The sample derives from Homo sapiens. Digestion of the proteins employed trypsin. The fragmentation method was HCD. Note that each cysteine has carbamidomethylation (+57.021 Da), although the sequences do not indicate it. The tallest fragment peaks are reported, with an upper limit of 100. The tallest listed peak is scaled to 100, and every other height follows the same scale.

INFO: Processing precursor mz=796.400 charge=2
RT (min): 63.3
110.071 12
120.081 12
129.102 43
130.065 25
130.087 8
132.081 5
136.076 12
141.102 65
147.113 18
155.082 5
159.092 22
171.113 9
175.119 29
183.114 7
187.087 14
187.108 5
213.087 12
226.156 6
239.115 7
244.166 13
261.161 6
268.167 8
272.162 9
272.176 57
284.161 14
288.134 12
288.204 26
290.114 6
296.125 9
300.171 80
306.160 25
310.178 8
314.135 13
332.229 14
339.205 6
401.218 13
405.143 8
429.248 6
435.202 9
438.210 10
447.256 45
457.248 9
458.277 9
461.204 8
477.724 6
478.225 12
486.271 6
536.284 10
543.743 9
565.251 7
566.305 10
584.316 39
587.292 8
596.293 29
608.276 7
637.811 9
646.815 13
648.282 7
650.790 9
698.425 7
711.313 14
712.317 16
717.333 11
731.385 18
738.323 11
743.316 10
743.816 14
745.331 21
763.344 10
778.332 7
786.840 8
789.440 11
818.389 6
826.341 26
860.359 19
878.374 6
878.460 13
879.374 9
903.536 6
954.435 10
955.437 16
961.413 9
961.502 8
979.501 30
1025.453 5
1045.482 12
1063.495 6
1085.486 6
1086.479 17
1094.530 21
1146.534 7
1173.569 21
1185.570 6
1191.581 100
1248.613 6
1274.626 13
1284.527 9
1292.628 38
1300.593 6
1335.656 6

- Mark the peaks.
  110.071 immonium H; 120.081 immonium F; 129.102 y1-H2O; 130.087 y1-NH3; 147.113 y1; 159.092 immonium W; 213.087 PD internal; 272.176 a2; 288.134 WT internal; 296.125 TPD-H2O internal; 300.171 b2; 314.135 TPD internal; 332.229 y3; 401.218 b3; 429.248 y4-H2O; 438.210 HN(deam)GK internal; 447.256 y4; 461.204 PDTF internal; 584.316 y5; 587.292 y10-H2O 2+; 596.293 y10 2+; 608.276 PDTFF internal; 637.811 y11-H2O 2+; 646.815 y11 2+; 650.790 b11-NH3 2+; 731.385 y6; 745.331 PDTFFH internal; 878.460 y7; 979.501 y8; 1094.530 y9; 1173.569 y10-H2O; 1191.581 y10; 1274.626 y11-H2O; 1292.628 y11

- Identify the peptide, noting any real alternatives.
  IWTPDTFFHN(deam)GKK
How sure: confident
Lower-ranked matches: none

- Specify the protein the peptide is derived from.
  Gamma-aminobutyric acid receptor subunit alpha-1 (GABRA1, P14867), residues 121 to 133 (not unique: other genes encoding it, 3).